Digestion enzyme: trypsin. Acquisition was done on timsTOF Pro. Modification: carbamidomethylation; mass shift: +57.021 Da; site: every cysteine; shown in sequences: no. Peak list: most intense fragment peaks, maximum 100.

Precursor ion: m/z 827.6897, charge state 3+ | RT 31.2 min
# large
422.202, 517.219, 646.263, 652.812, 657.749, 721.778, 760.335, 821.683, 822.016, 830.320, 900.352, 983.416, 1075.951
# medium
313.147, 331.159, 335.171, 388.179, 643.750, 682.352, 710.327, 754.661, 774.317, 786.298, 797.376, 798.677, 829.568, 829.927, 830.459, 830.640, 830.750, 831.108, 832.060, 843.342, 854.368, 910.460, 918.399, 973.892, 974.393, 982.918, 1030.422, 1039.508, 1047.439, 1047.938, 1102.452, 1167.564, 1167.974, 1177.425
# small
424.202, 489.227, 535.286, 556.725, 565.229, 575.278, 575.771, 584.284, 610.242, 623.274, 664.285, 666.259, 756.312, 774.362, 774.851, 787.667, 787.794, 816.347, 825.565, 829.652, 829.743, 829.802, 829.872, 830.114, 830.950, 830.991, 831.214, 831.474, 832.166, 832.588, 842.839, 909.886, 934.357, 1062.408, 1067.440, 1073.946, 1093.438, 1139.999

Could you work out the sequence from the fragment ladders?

A neutral mass of 2480.047 Da follows from the precursor at m/z 827.6897 with charge 3+.

The y series is read from the C-terminus and starts from water plus a proton (19.018):
y 335.171: +316.153 = a gap of unknown composition
y 422.202: +87.031 = S
y 535.286: +113.084 = L/I
y 682.352: +147.066 = F
y 797.376: +115.024 = D
y 910.460: +113.084 = L/I
y 1039.508: +129.048 = E
y 1167.564: +128.056 = Q
Delta mass, final y ion to intact peptide (MH+): 1313.49 = a gap of unknown composition

b fragments, read from the N-terminus, starting with one proton (1.007):
b 331.159: +330.152 = a gap of unknown composition
b 388.179: +57.020 = G
b 517.219: +129.040 = E
b 646.263: +129.044 = E
b 774.317: +128.054 = Q
b 934.357: +160.040 = C(+57.02)
b 1062.408: +128.051 = Q
b 1177.425: +115.017 = D

Between the cleavages of b 1177.425 and y 1167.564, by the precursor mass: 137.07 = H

Putting the steps together: [330.152]GEEQCQDHQELDFLS[316.153]. This is not a full sequence. Mass does not tell L from I, so L stands for either.

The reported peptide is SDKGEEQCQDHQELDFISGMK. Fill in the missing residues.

- SDK: calculated 330.154, observed 330.152
- GMK: calculated 316.157, observed 316.153
The peptide's calculated mass is 2480.058 Da.

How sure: confident, 99%
Peak labels: 313.147 (b_3-H2O) | 331.159 (b_3) | 335.171 (y_3) | 388.179 (b_4) | 422.202 (y_4) | 489.227 (a_5) | 517.219 (b_5) | 535.286 (y_5) | 575.278 (y_10-H2O 2+) | 575.771 (y_10-NH3 2+) | 584.284 (y_10 2+) | 646.263 (b_6) | 652.812 (y_11 2+) | 657.749 (b_11 2+) | 682.352 (y_6) | 710.327 (y_12 2+) | 721.778 (b_12 2+) | 756.312 (b_7-H2O) | 760.335 (y_19 3+) | 774.317 (b_7) | 774.362 (y_13 2+) | 786.298 (b_13 2+) | 797.376 (y_7) | 798.677 (y_20 3+) | 821.683 (precursor-H2O 3+) | 822.016 (precursor-NH3 3+) | 842.839 (b_14 2+) | 843.342 (b_14 2+ 13C) | 854.368 (y_14 2+) | 900.352 (b_15 2+) | 909.886 (y_15-NH3 2+) | 910.460 (y_8) | 918.399 (y_15 2+) | 934.357 (b_8) | 973.892 (b_16 2+) | 974.393 (b_16 2+ 13C) | 982.918 (y_16 2+) | 983.416 (y_16 2+ 13C) | 1030.422 (b_17 2+) | 1039.508 (y_9) | 1047.439 (y_17 2+) | 1047.938 (y_17 2+ 13C) | 1062.408 (b_9) | 1067.440 (y_18-NH3 2+) | 1073.946 (b_18 2+) | 1075.951 (y_18 2+) | 1093.438 (b_19-H2O 2+) | 1102.452 (b_19 2+) | 1139.999 (y_19 2+) | 1167.564 (y_10) | 1167.974 (b_20 2+) | 1177.425 (b_10)